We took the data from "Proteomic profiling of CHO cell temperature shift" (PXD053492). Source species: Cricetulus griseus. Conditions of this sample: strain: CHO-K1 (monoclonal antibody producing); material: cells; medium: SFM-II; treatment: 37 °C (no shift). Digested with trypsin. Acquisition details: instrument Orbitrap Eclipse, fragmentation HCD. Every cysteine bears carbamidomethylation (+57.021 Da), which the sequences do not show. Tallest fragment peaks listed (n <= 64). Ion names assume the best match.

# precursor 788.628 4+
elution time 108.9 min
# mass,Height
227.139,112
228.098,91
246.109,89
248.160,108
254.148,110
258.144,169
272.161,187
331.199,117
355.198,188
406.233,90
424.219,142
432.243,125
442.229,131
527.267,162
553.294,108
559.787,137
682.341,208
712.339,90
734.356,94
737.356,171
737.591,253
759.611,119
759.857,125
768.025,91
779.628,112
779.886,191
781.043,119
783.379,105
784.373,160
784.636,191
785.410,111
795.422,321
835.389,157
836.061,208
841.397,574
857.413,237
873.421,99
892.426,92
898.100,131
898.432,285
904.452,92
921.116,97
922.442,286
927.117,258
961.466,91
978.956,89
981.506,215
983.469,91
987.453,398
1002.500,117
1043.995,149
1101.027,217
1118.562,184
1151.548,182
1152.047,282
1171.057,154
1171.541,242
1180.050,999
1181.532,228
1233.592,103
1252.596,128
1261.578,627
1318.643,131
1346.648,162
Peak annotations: internal TSG-H2O at 228.098 | internal TSG at 246.109 | y2 at 248.160 | b3-H2O at 254.148 | internal SGL at 258.144 | b3 at 272.161 | b4-H2O at 355.198 | y4 at 406.233 | b5-H2O at 442.229 | y5 at 553.294 | y9²⁺ at 559.787 | y6 at 682.341 | y18³⁺ at 734.356 | y19³⁺ at 768.025 | y13-H2O²⁺ at 779.886 | precursor-NH3⁴⁺ at 784.373 | y7 at 795.422 | y21³⁺ at 841.397 | y14²⁺ at 857.413 | y23³⁺ at 898.100 | y23³⁺+i at 898.432 | y24³⁺ at 927.117 | y16-NH3²⁺ at 978.956 | y8 at 981.506 | y16²⁺ at 987.453 | y17²⁺ at 1043.995 | y18²⁺ at 1101.027 | y9 at 1118.562 | y19²⁺ at 1151.548 | y19²⁺+i at 1152.047 | y20-H2O²⁺ at 1171.057 | y20-NH3²⁺ at 1171.541 | y20²⁺ at 1180.050 | y10 at 1233.592 | y21-H2O²⁺ at 1252.596 | y21²⁺ at 1261.578 | y11 at 1346.648
Top candidate: VATTSGLYGTNLMEHTEIDHWLEFSATK (prob. 0.99)
Modifications: none
Molecular formula: C140H211N35O46S
Bonds covered: 19 of 27
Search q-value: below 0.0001
Residues whose order the peaks leave open: V1-T3, G6-L7, M13-E14, H15-E17, S25-A26, T27-K28